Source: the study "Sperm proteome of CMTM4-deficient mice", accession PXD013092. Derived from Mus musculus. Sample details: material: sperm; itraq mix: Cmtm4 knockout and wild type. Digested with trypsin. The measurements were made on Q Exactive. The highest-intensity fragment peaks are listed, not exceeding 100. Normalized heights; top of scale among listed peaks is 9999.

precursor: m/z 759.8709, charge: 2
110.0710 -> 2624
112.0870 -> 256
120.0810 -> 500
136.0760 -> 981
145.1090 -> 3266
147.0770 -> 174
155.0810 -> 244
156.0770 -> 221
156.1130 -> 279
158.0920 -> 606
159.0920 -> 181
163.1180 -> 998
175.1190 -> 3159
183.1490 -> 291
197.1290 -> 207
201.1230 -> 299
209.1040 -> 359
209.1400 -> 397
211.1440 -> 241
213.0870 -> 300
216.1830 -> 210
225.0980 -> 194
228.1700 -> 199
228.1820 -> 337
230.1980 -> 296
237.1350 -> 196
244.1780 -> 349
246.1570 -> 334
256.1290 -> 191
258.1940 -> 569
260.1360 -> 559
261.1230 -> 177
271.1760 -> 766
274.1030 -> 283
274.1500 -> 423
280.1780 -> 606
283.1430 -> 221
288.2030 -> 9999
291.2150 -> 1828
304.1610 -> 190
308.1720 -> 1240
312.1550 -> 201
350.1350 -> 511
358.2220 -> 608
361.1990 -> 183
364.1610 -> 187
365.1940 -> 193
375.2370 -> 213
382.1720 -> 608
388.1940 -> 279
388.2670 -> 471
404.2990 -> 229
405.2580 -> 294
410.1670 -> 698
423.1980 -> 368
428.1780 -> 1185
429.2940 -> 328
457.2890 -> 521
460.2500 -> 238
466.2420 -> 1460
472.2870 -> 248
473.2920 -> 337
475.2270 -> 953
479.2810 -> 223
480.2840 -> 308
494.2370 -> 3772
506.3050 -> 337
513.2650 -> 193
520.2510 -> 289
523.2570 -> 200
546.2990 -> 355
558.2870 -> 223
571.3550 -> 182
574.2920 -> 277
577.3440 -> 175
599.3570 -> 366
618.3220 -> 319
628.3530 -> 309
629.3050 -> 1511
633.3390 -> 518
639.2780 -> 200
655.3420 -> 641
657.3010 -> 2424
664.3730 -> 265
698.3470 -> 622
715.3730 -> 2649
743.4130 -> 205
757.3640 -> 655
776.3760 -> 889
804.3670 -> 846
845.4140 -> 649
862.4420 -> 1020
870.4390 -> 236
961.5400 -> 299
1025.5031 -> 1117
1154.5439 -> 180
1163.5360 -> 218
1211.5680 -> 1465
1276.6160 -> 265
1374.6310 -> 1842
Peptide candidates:
1. [+144.1021]-YGEYFPGTGDLR: very high
Modifications: an iTRAQ 4-plex tag on the N-terminus | Molecular formula: C67[13C]3H99N16[15N]O21 | Calculated monoisotopic mass: 1517.7272 Da | Error: +0.0 ppm | Intensity explained: 61% | Cleavages seen: 9 of 11 | Observed mass: 1517.727 Da | Order not shown by the fragments: G7-T8, G9-D10
Peak labels:
| m/z | ion |
|---|---|
| 175.1190 | y1 +R |
| 288.2030 | y2 +L |
| 460.2500 | y4 +GD |
| 618.3220 | y6 +GT |
| 715.3730 | y7 +P |
| 862.4420 | y8 +F |
| 1025.5031 | y9 +Y |
| 1154.5439 | y10 +E |
| 1211.5680 | y11 +G |
| 308.1720 | b1 +[+144.1021]-Y |
| 365.1940 | b2 +G |
| 494.2370 | b3 +E |
| 657.3010 | b4 +Y |
| 804.3670 | b5 +F |
| 158.0920 | y1-NH3 |
| 271.1760 | y2-NH3 |
| 698.3470 | y7-NH3 |
| 845.4140 | y8-NH3 |
| 280.1780 | a1 |
| 466.2420 | a3 |
| 629.3050 | a4 |
| 776.3760 | a5 |
| 155.0810 | int(PG) |
| 256.1290 | int(PGT) |
| 274.1030 | int(TGD) |
| 350.1350 | int(GEY) |
| 428.1780 | int(PGTGD) |
| 112.0870 | R-NH3 immonium |
| 120.0810 | F immonium |
| 136.0760 | Y immonium |
| 145.1090 | whole tag |